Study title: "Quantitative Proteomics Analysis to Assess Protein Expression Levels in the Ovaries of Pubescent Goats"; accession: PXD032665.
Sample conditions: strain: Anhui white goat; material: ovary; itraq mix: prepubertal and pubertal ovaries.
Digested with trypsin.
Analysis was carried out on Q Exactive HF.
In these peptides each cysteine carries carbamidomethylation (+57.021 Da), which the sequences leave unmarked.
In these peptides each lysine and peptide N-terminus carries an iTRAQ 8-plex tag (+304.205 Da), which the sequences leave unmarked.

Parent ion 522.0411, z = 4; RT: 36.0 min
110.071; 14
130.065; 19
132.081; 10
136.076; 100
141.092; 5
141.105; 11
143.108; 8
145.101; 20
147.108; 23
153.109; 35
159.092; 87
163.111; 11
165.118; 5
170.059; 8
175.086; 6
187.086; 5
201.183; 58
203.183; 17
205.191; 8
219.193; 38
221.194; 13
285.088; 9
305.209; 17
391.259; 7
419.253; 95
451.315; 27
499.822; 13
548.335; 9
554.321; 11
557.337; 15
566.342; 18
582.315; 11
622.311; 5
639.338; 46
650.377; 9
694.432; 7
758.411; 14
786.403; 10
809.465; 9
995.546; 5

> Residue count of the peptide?
The peptide has 9 residues.

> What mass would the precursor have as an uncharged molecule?
Multiplying (m/z − 1.00728) by 4 gives a neutral mass of 2084.135 Da.

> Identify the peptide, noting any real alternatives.
1) NYGFWDKDK (near certain)

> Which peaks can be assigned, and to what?
y1 451.32
y2 566.34
y3^2 499.82
y4^2 557.34
y5^2 650.38
b1 419.25
b2 582.32
b3 639.34
b4 786.40
y2-18 548.34
b3-17 622.31
a1 391.26
a2 554.32
a4 758.41
Imm-Y 136.08
Imm-W 159.09
intact tag 305.21

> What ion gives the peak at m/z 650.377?
The peak at m/z 650.377 is the ion y5^2, which here means the last 5 residues (WDKDK), charge 2+.

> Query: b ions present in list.
b1, b2, b3 and b4.